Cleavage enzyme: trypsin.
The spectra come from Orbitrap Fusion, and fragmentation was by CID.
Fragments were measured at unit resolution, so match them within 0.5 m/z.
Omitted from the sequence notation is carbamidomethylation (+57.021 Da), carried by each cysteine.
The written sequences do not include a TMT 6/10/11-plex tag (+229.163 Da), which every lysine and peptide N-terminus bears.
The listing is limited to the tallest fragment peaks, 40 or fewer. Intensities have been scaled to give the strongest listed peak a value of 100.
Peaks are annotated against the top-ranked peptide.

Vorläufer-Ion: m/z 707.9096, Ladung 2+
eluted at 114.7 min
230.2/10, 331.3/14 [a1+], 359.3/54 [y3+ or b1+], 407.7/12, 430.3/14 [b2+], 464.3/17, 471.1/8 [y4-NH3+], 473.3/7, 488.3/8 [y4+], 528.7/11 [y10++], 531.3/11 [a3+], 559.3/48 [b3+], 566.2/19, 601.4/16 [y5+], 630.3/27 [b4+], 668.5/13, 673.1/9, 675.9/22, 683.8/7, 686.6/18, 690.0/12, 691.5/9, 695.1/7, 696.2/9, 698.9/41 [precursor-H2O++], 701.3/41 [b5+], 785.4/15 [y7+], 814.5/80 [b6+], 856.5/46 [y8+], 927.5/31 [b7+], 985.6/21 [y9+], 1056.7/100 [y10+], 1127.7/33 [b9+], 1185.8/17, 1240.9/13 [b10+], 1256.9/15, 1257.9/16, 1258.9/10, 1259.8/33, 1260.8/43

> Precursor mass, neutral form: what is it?
Neutral mass = 2 × (m/z − 1.00728) = 1413.805 Da.

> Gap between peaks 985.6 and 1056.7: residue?
Gap: 71.1 | Match: alanine (A) | Residue mass: 71.0

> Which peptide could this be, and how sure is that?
{"EAEAAIIEALR": "99%"}

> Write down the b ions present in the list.
b2, b3, b4, b5, b6, b7, b9 and b10.